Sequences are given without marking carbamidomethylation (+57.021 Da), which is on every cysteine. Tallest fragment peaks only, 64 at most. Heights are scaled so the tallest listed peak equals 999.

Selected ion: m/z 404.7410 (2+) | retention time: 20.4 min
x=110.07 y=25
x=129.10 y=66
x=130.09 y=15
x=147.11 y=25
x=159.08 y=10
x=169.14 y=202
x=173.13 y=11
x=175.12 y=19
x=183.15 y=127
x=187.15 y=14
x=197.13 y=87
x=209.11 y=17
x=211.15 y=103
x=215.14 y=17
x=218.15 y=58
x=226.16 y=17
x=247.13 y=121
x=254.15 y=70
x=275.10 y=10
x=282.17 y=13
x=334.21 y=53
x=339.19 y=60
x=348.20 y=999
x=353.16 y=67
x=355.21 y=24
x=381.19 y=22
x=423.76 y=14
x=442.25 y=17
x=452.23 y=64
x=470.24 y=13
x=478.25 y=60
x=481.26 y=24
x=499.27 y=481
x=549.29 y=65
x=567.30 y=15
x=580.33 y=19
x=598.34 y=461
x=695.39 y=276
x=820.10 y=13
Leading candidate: LPVGSHAK (99%)
Modifications: none
Molecular formula: C36H61N11O10
Precursor mass error: +8.8 ppm
Explained intensity: 89%
Bonds covered: 7 of 7
Annotation: 147.11: y1 +K, 218.15: y2 +A, 355.21: y3 +H, 442.25: y4 +S, 499.27: y5 +G, 598.34: y6 +V, 695.39: y7 +P, 348.20: y7^2, 211.15: b2 +LP, 129.10: y1-H2O, 130.09: y1-NH3, 481.26: y5-H2O, 580.33: y6-H2O, 339.19: y7-H2O^2, 183.15: a2, 169.14: int PV-CO, 197.13: int PV, 209.11: int HA, 254.15: int PVG, 353.16: int GSHA, 381.19: int VGSH, 478.25: int PVGSH, 549.29: int PVGSHA, 110.07: imm(H)

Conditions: Sample origin: Homo sapiens. For these spectra the fragmentation method was HCD.